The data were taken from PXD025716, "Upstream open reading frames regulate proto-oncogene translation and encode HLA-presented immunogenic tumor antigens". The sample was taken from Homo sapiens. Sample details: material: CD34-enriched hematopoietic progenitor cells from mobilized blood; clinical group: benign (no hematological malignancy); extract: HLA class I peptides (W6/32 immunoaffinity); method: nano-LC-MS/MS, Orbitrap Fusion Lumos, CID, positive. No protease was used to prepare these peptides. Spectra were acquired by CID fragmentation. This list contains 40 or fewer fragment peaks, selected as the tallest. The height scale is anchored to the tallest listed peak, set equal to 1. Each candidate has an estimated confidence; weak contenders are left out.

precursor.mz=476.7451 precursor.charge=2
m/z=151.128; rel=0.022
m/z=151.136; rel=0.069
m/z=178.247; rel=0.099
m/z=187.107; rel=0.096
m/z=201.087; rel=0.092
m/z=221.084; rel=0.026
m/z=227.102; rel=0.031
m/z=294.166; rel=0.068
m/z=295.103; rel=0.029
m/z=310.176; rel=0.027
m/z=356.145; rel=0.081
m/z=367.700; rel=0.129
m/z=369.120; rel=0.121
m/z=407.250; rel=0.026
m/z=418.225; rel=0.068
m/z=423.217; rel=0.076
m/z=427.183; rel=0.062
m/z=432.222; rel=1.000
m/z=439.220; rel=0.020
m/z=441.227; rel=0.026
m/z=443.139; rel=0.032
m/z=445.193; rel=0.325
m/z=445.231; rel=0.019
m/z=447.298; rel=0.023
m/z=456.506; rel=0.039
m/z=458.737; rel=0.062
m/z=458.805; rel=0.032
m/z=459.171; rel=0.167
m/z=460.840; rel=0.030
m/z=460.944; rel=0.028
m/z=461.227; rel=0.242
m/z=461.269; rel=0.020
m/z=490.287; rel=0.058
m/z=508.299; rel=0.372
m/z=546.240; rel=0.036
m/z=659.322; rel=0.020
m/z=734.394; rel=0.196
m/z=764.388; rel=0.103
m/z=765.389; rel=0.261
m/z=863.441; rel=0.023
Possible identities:
#1 HRITPEEA, probability 99%
Modified residues: none | Chemical formula: C40H65N13O14 | Monoisotopic mass: 951.4774 Da | Mass error: -1.8 ppm | Intensity explained: 61% | Bonds covered: 5 of 7 | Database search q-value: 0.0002 | Protein match: Small ribosomal subunit protein eS4, X isoform (RPS4X, P62701) | Position in protein: 112-119 | Measured neutral mass: 951.476 Da | Residues the ladder does not order: H1-R2, P5-E6
Peak labels: 445.193 = y_4 | 546.240 = y_5 | 659.322 = y_6 | 294.166 = b_2 | 407.250 = b_3 | 508.299 = b_4 | 734.394 = b_6 | 367.700 = b_6^2 | 863.441 = b_7 | 432.222 = b_7^2 | 201.087 = y_2-H2O | 427.183 = y_4-H2O | 490.287 = b_4-H2O | 423.217 = b_7-H2O^2 | 227.102 = internal-PE | 356.145 = internal-PEE